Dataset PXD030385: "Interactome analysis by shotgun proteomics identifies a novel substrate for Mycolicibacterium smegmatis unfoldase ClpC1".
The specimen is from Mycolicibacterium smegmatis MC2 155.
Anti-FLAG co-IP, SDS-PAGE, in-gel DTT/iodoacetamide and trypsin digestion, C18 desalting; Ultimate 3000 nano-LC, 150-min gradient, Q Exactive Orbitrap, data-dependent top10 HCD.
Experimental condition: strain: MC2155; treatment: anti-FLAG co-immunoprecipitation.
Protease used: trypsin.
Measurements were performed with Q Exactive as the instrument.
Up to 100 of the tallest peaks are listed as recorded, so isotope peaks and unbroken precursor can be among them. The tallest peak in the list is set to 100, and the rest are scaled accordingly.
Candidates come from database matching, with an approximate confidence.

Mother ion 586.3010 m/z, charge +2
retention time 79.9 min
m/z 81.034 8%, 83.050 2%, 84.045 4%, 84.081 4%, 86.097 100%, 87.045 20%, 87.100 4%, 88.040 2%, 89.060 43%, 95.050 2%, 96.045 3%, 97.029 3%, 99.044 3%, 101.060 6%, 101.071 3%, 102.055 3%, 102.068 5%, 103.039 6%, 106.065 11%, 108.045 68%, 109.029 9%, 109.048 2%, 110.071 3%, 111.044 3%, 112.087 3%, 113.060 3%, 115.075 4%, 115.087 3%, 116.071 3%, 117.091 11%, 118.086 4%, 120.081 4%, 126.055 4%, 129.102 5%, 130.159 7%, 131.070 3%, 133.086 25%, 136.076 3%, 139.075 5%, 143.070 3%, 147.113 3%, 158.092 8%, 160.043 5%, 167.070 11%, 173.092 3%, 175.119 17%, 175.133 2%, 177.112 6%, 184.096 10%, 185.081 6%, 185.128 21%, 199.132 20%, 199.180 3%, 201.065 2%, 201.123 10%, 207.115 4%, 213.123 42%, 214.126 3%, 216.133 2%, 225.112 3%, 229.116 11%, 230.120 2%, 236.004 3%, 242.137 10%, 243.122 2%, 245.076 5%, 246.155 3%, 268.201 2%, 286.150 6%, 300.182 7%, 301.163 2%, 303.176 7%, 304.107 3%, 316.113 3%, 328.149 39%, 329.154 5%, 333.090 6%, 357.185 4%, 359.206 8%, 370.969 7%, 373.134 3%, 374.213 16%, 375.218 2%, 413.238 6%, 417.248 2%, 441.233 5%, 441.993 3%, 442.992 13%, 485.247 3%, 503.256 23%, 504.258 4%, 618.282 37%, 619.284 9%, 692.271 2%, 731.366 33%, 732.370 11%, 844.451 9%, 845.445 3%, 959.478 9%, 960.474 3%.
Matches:
  (+27.99)-AIDLIDEAGAR | very likely
Molecular formula: C49H82N14O19; Theoretical neutral mass: 1170.5881 Da; Intensity explained: 51%; Observed mass: 1170.587 Da; Residues the ladder does not order: A1-I2
Matched peaks:
84.045 → E-H2O immonium
86.097 → L/I immonium
87.100 → L/I immonium 13C
88.040 → D immonium
102.055 → E immonium
112.087 → R-NH3 immonium
158.092 → y1-NH3
175.119 → y1
185.128 → a2
201.123 → ID-CO internal
213.123 → b2
214.126 → b2 13C
229.116 → ID internal
230.120 → ID internal 13C
245.076 → DE internal
246.155 → y2
286.150 → y3-NH3
303.176 → y3
316.113 → DEA internal
328.149 → b3
329.154 → b3 13C
357.185 → y4-NH3
373.134 → DEAG internal
374.213 → y4
375.218 → y4 13C
413.238 → a4
441.233 → b4
485.247 → y5-H2O
503.256 → y5
504.258 → y5 13C
618.282 → y6
619.284 → y6 13C
731.366 → y7
732.370 → y7 13C
844.451 → y8
959.478 → y9
960.474 → y9 13C